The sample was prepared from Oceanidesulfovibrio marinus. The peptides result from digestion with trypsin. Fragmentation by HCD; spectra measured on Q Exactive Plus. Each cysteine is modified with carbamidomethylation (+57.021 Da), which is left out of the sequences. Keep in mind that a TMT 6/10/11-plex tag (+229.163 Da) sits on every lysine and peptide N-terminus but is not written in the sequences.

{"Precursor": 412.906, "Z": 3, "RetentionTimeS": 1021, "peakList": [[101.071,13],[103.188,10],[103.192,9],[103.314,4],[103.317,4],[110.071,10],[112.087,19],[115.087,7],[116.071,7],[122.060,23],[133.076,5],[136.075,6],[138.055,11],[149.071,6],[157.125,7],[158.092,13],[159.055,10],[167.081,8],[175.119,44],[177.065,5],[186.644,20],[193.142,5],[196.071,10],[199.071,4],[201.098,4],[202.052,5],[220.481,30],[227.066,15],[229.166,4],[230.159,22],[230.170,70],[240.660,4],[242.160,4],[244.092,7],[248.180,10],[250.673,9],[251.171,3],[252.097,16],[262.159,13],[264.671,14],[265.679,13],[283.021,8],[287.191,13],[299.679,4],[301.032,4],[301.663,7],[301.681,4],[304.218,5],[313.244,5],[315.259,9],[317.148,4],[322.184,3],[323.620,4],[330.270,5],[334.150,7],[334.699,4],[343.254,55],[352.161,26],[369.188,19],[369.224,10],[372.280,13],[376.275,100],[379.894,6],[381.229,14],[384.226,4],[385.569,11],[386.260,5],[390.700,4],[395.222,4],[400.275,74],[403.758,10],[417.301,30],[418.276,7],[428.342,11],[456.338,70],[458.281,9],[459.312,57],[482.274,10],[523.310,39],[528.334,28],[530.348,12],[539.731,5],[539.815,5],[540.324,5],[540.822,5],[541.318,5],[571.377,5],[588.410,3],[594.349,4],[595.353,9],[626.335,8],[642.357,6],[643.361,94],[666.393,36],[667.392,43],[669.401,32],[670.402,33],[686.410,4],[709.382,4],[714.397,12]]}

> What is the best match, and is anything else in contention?
GIQDAM(+15.99)K, probability 99%

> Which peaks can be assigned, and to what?
immonium Q: 101.07
y2-CH4SO^2+: 230.16
cleaved tag: 230.17
y2^2+: 262.16
b1: 287.19
a2: 372.28
y1: 376.28
b2: 400.28
y2-CH4SO: 459.31
y2: 523.31
b3: 528.33
y3-CH4SO: 530.35
y3: 594.35
b4-NH3: 626.34
b4: 643.36
b5: 714.40